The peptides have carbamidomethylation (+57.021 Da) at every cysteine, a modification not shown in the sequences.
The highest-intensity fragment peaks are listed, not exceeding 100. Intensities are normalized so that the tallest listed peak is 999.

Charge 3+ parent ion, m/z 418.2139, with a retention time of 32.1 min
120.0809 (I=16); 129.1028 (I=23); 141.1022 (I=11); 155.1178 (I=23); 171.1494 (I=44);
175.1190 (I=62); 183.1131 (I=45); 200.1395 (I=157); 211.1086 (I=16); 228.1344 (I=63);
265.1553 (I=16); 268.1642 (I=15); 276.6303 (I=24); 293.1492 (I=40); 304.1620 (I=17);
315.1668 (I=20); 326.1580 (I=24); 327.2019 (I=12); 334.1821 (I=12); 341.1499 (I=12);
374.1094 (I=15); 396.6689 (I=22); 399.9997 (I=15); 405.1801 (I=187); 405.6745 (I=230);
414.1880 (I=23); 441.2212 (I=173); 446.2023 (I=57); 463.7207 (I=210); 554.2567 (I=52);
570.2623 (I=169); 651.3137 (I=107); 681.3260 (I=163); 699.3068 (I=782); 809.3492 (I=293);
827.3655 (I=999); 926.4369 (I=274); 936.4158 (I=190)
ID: NLVVQEEHER - 99%
Modified residues: none
Calculated monoisotopic mass: 1251.6208 Da
Precursor mass error: -0.7 ppm
Bonds covered: 8 of 9
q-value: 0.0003
Peptide ends: one end was not made by the enzyme
Residues whose order the peaks leave open: N1-L2
Matched peaks:
- y1, 175.12
- y2, 304.16
- y3, 441.22
- y4, 570.26
- y5, 699.31
- y6, 827.37
- y6++, 414.19
- y7, 926.44
- y7++, 463.72
- b2, 228.13
- b3, 327.20
- y4-H2O++, 276.63
- y5-H2O++, 341.15
- y6-H2O, 809.35
- y6-H2O++, 405.18
- y6-NH3++, 405.67
- b2-NH3, 211.11
- a2, 200.14

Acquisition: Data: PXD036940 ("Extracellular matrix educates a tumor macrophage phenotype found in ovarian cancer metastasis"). The sample analysed here came from Homo sapiens. Recorded for this sample: clinical group: ovarian cancer metastasis; extract: ECM enrichment, urea solubilization, trypsin digest. Proteins were cut into peptides with trypsin. Instrument used: Q Exactive.